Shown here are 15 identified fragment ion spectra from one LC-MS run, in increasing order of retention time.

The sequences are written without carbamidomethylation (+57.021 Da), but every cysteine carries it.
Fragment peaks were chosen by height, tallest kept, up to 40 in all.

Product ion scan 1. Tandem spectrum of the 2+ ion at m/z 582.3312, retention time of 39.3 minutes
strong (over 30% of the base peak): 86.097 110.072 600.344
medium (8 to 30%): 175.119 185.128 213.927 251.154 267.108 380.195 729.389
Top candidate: LALHEPSAVAR
Probability correct: 90%
PTMs: none | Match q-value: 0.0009
Fragment annotation: 86.097 immonium L/I, 110.072 immonium H, 175.119 y1, 185.128 b2, 267.108 internal-HE, 380.195 internal-LHE, 600.344 y6, 729.389 y7

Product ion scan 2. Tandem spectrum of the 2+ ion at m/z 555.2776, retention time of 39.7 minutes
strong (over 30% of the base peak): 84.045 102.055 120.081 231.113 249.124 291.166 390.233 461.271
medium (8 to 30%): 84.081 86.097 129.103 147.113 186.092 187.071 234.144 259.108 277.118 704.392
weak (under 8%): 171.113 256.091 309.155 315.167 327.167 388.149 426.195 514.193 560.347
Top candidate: EFEGSVAVGSK
Probability correct: 99%
PTMs: none | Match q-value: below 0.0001
Fragment annotation: 84.045 immonium E-H2O, 84.081 immonium K-NH3, 102.055 a1, 120.081 immonium F, 129.103 y1-H2O, 147.113 y1, 171.113 internal-VA, 187.071 internal-EG, 234.144 y2, 249.124 a2, 259.108 b2-H2O, 277.118 b2, 291.166 y3, 315.167 internal-GSVA, 388.149 b3-H2O, 390.233 y4, 461.271 y5, 704.392 y8

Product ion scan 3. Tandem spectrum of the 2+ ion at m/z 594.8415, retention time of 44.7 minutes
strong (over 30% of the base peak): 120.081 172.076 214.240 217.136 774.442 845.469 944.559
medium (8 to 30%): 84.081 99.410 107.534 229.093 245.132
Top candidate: MIVAEQLTKR
Probability correct: 90%
PTMs: none | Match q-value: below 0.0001
Fragment annotation: 84.081 immonium K-NH3, 217.136 a2, 245.132 b2, 774.442 y6, 845.469 y7, 944.559 y8

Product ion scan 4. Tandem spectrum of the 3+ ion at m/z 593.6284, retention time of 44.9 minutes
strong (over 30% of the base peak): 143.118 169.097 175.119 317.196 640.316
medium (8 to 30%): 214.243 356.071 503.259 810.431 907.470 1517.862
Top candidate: AVQEELSDPAVHADAAR
Probability correct: 90%
PTMs: none | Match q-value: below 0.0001
Fragment annotation: 143.118 a2, 169.097 internal-PA, 175.119 y1, 317.196 y3, 503.259 y5, 640.316 y6, 810.431 y8, 907.470 y9

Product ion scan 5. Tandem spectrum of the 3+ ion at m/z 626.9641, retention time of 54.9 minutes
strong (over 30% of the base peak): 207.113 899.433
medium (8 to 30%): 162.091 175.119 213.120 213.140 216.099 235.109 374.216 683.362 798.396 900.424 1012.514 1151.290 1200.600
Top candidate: SFTGSQAGMITDATHGAAR
Probability correct: 90%
PTMs: none | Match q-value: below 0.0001
Fragment annotation: 175.119 y1, 207.113 a2, 216.099 internal-SQ, 235.109 b2, 374.216 y4, 683.362 y7, 798.396 y8, 899.433 y9, 1012.514 y10, 1200.600 y12

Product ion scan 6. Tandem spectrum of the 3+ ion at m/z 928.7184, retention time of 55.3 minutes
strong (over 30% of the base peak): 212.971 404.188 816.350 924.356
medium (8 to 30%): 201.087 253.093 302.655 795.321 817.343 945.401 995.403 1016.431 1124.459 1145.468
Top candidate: HDVADGEAEAETEADVEAEPAEDGGRD
Probability correct: 90%
PTMs: none | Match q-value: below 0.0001
Fragment annotation: 201.087 internal-EA, 253.093 b2, 404.188 y4, 795.321 b8, 816.350 y8, 924.356 b9, 945.401 y9, 995.403 b10, 1016.431 y10, 1124.459 b11, 1145.468 y11

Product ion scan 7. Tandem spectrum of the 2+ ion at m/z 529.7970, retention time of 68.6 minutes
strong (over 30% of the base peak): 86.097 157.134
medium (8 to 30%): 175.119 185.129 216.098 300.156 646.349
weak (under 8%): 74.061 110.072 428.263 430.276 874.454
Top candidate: IADITDALAR
Probability correct: 99%
PTMs: none | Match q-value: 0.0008
Fragment annotation: 74.061 immonium T, 86.097 immonium L/I, 157.134 a2, 175.119 y1, 185.129 b2, 300.156 b3, 430.276 y4, 646.349 y6, 874.454 y8

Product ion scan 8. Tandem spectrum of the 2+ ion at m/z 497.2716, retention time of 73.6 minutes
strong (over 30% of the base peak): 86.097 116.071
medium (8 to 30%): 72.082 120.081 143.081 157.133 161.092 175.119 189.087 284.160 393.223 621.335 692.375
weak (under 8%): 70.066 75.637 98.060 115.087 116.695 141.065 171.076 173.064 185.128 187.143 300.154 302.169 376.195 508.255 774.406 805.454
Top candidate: STLALDFAR
Probability correct: 99%
PTMs: none | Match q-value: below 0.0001
Fragment annotation: 86.097 immonium L/I, 120.081 immonium F, 157.133 internal-LA-CO, 161.092 a2, 171.076 b2-H2O, 175.119 y1, 185.128 internal-LA, 189.087 b2, 284.160 b3-H2O, 300.154 internal-ALD, 302.169 b3, 376.195 y3-NH3, 393.223 y3, 508.255 y4, 621.335 y5, 692.375 y6, 805.454 y7

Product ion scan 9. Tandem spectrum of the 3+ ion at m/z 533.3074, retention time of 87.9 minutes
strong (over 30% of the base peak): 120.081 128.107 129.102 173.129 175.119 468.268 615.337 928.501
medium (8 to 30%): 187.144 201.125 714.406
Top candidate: VTLDLKDVVFGVHR
Probability correct: 90%
PTMs: none | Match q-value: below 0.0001
Fragment annotation: 120.081 immonium F, 173.129 a2, 175.119 y1, 201.125 b2, 468.268 y4, 615.337 y5, 714.406 y6, 928.501 y8

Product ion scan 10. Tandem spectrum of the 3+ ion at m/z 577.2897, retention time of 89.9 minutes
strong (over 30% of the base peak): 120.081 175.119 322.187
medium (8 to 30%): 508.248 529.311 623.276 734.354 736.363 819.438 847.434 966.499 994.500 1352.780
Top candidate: LREDYGLFIDGEFR
Probability correct: 99%
PTMs: none | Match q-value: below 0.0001
Fragment annotation: 120.081 immonium F, 175.119 y1, 322.187 y2, 508.248 y4, 623.276 y5, 734.354 b6, 736.363 y6, 819.438 a7, 847.434 b7, 966.499 a8, 994.500 b8

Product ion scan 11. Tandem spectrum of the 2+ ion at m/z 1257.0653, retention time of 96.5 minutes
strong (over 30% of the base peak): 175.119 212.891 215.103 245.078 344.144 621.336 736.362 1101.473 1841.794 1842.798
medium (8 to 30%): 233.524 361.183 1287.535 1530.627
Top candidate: VDELSQPTLNEGESYDDFLADR
Probability correct: 90%
PTMs: none | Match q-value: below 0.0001
Fragment annotation: 175.119 y1, 215.103 b2, 245.078 internal-DE, 344.144 b3, 361.183 y3, 621.336 y5, 736.362 y6, 1101.473 y9, 1287.535 y11, 1530.627 y13, 1841.794 y16, 1842.798 y16 isotope

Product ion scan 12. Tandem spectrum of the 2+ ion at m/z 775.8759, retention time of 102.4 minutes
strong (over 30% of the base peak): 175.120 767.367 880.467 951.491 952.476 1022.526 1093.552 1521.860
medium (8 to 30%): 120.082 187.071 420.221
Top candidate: DGVDAAAALFAESTGR
Probability correct: 90%
PTMs: none | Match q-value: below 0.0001
Fragment annotation: 120.082 immonium F, 175.120 y1, 187.071 internal-DA, 420.221 y4, 767.367 y7, 880.467 y8, 951.491 y9, 1022.526 y10, 1093.552 y11

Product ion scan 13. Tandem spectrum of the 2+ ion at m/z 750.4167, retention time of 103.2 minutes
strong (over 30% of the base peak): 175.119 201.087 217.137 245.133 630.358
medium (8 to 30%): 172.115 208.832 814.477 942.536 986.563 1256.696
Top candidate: MIEALQALGVGIER
Probability correct: 90%
PTMs: none | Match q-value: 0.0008
Fragment annotation: 175.119 y1, 201.087 internal-EA, 217.137 a2, 245.133 b2, 630.358 y6, 814.477 y8, 942.536 y9

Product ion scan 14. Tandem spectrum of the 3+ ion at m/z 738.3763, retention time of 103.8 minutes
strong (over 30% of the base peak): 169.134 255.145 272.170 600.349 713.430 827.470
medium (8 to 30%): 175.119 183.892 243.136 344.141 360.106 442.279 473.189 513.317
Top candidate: IEDDILMTSDGPVNLSAGIPR
Probability correct: 90%
PTMs: none | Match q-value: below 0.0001
Fragment annotation: 175.119 y1, 243.136 b2, 255.145 y2-NH3, 272.170 y2, 360.106 internal-EDD, 442.279 y4, 473.189 b4, 513.317 y5, 600.349 y6, 713.430 y7, 827.470 y8

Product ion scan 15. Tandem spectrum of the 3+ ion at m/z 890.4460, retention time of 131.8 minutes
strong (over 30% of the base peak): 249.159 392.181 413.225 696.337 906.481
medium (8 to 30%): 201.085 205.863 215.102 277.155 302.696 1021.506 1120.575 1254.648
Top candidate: LYDVAEFAAEVAQAAVDPIPADHTR
Probability correct: 90%
PTMs: none | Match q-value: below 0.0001
Fragment annotation: 201.085 internal-AE, 215.102 internal-DV, 249.159 a2, 277.155 b2, 392.181 b3, 413.225 y3, 696.337 y6, 906.481 y8, 1021.506 y9, 1120.575 y10

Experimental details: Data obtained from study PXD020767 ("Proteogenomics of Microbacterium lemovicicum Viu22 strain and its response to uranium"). Organism(s): Microbacterium sp. LEw-1055. The sample: strain: Viu22. The digest was prepared with trypsin. Note that the instrument was Q Exactive HF.